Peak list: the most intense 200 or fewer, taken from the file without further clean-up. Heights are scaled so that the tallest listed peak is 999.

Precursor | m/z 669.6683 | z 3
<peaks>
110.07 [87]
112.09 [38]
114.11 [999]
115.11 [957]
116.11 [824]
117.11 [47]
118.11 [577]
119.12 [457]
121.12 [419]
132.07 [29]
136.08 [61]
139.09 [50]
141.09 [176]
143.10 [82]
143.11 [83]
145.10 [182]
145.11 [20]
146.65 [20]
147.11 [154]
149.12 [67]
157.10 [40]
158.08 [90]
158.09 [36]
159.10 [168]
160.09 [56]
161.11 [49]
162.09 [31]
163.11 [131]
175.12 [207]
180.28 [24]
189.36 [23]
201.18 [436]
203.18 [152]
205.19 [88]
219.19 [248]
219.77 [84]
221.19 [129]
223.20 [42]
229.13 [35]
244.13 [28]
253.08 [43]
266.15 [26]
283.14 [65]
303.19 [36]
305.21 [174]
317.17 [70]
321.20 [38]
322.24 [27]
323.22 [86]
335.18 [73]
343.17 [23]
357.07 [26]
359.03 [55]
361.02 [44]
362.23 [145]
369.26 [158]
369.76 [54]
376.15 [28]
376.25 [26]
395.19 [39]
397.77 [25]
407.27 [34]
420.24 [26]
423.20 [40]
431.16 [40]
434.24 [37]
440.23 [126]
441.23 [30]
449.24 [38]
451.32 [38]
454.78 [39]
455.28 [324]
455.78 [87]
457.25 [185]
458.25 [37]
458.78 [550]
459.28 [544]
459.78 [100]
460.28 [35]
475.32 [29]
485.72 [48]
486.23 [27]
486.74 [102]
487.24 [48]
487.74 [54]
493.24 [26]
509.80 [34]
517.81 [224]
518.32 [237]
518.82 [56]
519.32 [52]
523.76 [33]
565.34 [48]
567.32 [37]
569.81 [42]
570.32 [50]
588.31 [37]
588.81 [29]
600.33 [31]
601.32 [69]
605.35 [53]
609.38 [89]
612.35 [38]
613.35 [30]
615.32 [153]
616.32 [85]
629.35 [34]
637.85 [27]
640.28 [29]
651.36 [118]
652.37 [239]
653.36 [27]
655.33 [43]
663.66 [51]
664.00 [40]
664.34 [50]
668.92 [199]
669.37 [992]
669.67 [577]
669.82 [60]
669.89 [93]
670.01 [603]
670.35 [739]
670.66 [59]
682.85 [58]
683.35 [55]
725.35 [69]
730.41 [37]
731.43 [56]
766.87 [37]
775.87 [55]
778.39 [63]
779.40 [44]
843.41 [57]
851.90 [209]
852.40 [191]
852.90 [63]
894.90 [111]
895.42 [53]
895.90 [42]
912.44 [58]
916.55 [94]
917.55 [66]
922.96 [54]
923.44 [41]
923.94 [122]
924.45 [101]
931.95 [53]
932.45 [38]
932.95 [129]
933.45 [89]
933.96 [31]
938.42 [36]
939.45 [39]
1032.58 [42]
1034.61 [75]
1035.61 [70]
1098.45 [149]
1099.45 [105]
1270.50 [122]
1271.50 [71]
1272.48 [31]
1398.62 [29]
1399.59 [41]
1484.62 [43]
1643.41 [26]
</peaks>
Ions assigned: 175.12 y1 | 457.25 y4 | 229.13 y4(2+) | 615.32 y6 | 778.39 y7 | 938.42 y8 | 1098.45 y9 | 1270.50 y11 | 369.26 b1(2+) | 397.77 b2(2+) | 455.28 b3(2+) | 725.35 b7(2+) | 775.87 b8(2+) | 158.09 y1-NH3 | 343.17 y3-NH3 | 440.23 y4-NH3 | 766.87 b8-H2O(2+) | 663.66 precursor-H2O(3+) | 669.67 precursor(3+) | 283.14 int(PGQ) | 112.09 R-NH3 immonium | 136.08 Y immonium | 114.11 reporter ion | 115.11 reporter ion | 116.11 reporter ion | 117.11 reporter ion | 118.11 reporter ion | 119.12 reporter ion | 121.12 reporter ion | 369.76 b1(2+) M+1 | 441.23 y4-NH3 M+1 | 455.78 b3(2+) M+1 | 458.25 y4 M+1 | 616.32 y6 M+1 | 664.00 precursor-H2O(3+) M+1 | 664.34 precursor-H2O(3+) M+2 | 670.01 precursor(3+) M+1 | 779.40 y7 M+1 | 1099.45 y9 M+1 | 1271.50 y11 M+1
Assignment: [+304.2054]-K[+304.2054]GDC[+57.0215]C[+57.0215]YGTPGQR [0.99]
Molecular formula: C69[13C]14H135N25[15N]2O26S2
Precursor error: -4.6 ppm
Intensity explained: 41%
Organism: Penaeus vannamei
Neutral mass: 2005.983 Da
Stretches of unproven order: P9-Q11

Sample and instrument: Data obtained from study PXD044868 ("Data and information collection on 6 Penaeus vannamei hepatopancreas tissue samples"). Organism: Penaeus vannamei. Recorded for this sample: material: hepatopancreas; treatment: white spot syndrome virus infection; time: 12 h post infection. Proteins were cut into peptides with trypsin. Instrument = Q Exactive HF.